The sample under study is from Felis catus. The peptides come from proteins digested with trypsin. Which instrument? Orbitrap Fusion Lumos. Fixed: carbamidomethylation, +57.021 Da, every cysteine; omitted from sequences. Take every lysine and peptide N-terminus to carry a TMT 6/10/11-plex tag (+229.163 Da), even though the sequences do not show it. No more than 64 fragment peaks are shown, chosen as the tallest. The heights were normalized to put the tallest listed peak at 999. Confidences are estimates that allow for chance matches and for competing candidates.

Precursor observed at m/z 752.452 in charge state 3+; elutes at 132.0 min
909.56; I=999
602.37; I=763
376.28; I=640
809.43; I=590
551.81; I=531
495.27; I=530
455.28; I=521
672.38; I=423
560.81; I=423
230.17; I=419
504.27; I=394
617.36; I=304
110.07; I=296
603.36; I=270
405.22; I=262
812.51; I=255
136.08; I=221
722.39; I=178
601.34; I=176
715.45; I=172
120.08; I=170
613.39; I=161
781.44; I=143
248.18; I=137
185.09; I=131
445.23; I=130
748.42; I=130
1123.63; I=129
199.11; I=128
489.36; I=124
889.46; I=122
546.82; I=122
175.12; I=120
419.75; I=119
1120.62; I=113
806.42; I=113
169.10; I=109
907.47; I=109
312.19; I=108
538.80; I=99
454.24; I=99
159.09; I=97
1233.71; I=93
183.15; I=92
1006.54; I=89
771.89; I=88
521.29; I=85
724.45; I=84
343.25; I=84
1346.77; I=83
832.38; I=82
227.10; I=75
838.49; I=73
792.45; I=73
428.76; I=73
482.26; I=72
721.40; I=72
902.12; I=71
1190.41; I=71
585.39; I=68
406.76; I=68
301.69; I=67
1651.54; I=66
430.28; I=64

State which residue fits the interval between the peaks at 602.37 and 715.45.
For a gap of 113.08, the match is leucine or isoleucine (L/I), with residue mass 113.08.

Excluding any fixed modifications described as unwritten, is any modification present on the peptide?
No, nothing to report.

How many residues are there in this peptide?
Residue count: 16.

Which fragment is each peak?
y1 376.28
y3 602.37
y3²⁺ 301.69
y4 715.45
y5 812.51
y5²⁺ 406.76
y6 909.56
y6²⁺ 455.28
b1 343.25
b3 601.34
b4 672.38
b5 809.43
b5²⁺ 405.22
b7²⁺ 504.27
b8 1120.62
b8²⁺ 560.81
b9 1233.71
b9²⁺ 617.36
b7-H2O²⁺ 495.27
b8-H2O²⁺ 551.81
a5 781.44
internal-PT 199.11
internal-PE 227.10
internal-PTL 312.19
Imm-H 110.07
tag ion 230.17

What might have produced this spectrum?
LEEAHPTLIIPPLPEK
Chance of being right: 0.99

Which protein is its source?
PX domain-containing protein (SNX7, A0ABI7YH78), residues 168 to 183.